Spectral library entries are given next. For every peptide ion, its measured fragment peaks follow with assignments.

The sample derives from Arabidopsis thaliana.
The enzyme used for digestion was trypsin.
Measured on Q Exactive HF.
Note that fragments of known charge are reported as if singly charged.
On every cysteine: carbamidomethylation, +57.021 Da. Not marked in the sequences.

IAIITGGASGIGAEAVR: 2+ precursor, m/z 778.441
120.080|3
129.102|3
133.061|3
143.082|3
157.133|6 [a(2)]
159.092|6
161.092|4
173.056|4
175.119|5 [y(1)]
185.128|34 [b(2)]
190.082|4
199.108|5
199.180|7 [int. II-CO]
215.139|5 [int. IT]
227.175|6 [int. II]
240.097|3
253.191|12
282.145|5
286.177|3
291.166|9
298.212|52 [b(3)]
310.139|13
310.212|3 [int. IIT-H2O]
325.187|4
328.222|4 [int. IIT]
345.224|4 [y(3)]
367.234|3
379.161|8
381.252|7
383.301|5 [a(4)]
397.172|10
399.260|10 [int. AIIT]
411.298|5 [b(4)]
448.183|24
461.273|7
466.194|16
470.776|6
471.263|3
474.266|3 [y(4)]
484.204|7
512.343|3 [b(5)]
579.276|8
584.343|4
587.305|4
597.289|7
602.325|17 [y(6)]
615.297|5
657.393|41
681.310|3
715.403|3 [y(7)]
772.431|14 [y(8)]
859.462|25 [y(9)]
926.948|3
930.501|7 [y(10)]
940.547|84
987.522|24 [y(11)]
1044.541|70 [y(12)]
1053.627|8
1140.662|4
1145.589|100 [y(13)]
1227.689|4
1258.676|29 [y(14)]
1554.781|12
1613.773|5
Probability correct: 99%

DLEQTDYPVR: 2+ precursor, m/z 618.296
86.097|72 [imm. L/I]
87.056|6
101.071|9 [imm. Q]
102.055|11 [imm. E]
104.053|17
110.071|6
120.081|7
129.102|16
130.086|6
136.076|14 [imm. Y]
147.113|12
175.119|18 [y(1)]
180.102|14
187.144|10
189.087|6
197.128|5 [int. PV]
199.180|8
201.123|100 [a(2)]
216.098|7
229.118|40 [b(2)]
234.145|6
240.098|17 [int. EQ-H2O]
244.094|7
253.094|7
258.108|9 [int. EQ]
284.160|5
335.191|6
340.157|5
358.160|11 [b(3)]
371.240|42 [y(3)]
430.227|24
430.715|10 [y(7)-H2O²⁺]
438.168|10
455.201|9
456.176|5
534.304|45 [y(4)]
566.231|53
596.308|6
634.290|9
649.329|25 [y(5)]
651.318|10
679.317|32
697.353|12
750.378|43 [y(6)]
798.399|15
810.356|6
859.311|6
861.414|8 [y(7)-NH3]
877.325|6
878.438|39 [y(7)]
894.421|6
909.427|5
927.426|6
971.439|5
972.411|8
974.498|9
989.469|8 [y(8)-H2O]
990.424|10
1005.459|6
1006.477|19
1007.476|32 [y(8)]
1041.486|12
1234.631|54
1236.626|5
Probability correct: 99%

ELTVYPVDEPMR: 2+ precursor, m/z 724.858
110.072|2
120.081|7
129.102|6
136.076|11 [imm. Y]
147.113|3
159.091|3
173.128|8 [int. TV-CO]
175.119|4 [y(1)]
183.113|2 [int. TV-H2O]
185.165|4
197.128|5 [int. PV]
199.180|3
200.139|2
201.123|8 [int. TV]
213.160|2
215.139|16 [a(2)]
216.098|2
225.123|5 [b(2)-H2O]
243.134|10 [b(2)]
293.112|3
294.180|2
296.197|2
308.160|11
326.171|28 [b(3)-H2O]
344.181|15 [b(3)]
379.234|7
381.211|2
386.184|2 [y(3)-NH3]
397.244|7
403.212|7 [y(3)]
407.228|7
415.256|2 [a(4)]
425.239|19 [b(4)-H2O]
443.249|4 [b(4)]
462.222|2
489.234|2
532.254|15 [y(4)]
544.275|4
588.305|2 [b(5)-H2O]
647.281|5 [y(5)]
659.304|3
706.353|4
746.348|4 [y(6)]
765.367|4
788.347|2
843.402|100 [y(7)]
861.516|3
864.437|2
875.368|3
888.396|2
932.398|3
933.428|4
934.456|3
952.472|3
1001.474|2
1006.465|61 [y(8)]
1019.430|6
1024.567|3
1033.515|2
1038.521|5
1049.519|2
1105.534|12 [y(9)]
1120.482|4
1206.579|13 [y(10)]
Probability correct: 99%